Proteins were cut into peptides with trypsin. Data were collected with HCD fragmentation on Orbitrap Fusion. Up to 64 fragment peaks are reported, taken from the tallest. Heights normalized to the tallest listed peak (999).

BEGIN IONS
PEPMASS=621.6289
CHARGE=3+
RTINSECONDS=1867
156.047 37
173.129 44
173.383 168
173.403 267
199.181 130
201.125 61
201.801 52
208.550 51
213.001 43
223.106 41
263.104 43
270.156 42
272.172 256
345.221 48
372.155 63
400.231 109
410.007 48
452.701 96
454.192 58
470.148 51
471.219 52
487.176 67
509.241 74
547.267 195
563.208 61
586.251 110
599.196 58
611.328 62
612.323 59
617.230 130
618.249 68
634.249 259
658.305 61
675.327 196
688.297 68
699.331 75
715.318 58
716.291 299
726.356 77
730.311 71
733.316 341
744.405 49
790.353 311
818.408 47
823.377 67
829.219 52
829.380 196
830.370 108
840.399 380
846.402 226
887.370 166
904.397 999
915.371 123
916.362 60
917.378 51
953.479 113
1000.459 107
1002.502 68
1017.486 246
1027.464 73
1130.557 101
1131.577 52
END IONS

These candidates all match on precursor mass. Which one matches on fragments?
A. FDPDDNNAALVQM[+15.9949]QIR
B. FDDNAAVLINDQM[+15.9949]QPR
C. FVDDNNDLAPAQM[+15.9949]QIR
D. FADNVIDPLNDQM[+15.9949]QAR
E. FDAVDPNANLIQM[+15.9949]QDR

FDDNAAVLINDQM[+15.9949]QPR, listed as B.

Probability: 99%
Marked peaks: 272.172 is y2, 400.231 is y3, 547.267 is y4, 675.327 is y5, 790.353 is y6, 904.397 is y7, 452.701 is y7^2+, 1017.486 is y8, 509.241 is y8^2+, 1130.557 is y9, 263.104 is b2, 563.208 is b5, 634.249 is b6, 733.316 is b7, 846.402 is b8, 611.328 is y5-CH4SO, 658.305 is y5-NH3, 726.356 is y6-CH4SO, 840.399 is y7-CH4SO, 887.370 is y7-NH3, 953.479 is y8-CH4SO, 1000.459 is y8-NH3, 716.291 is b7-NH3, 829.380 is b8-NH3, 818.408 is a8, 372.155 is int(DNAA), 471.219 is int(INDQ)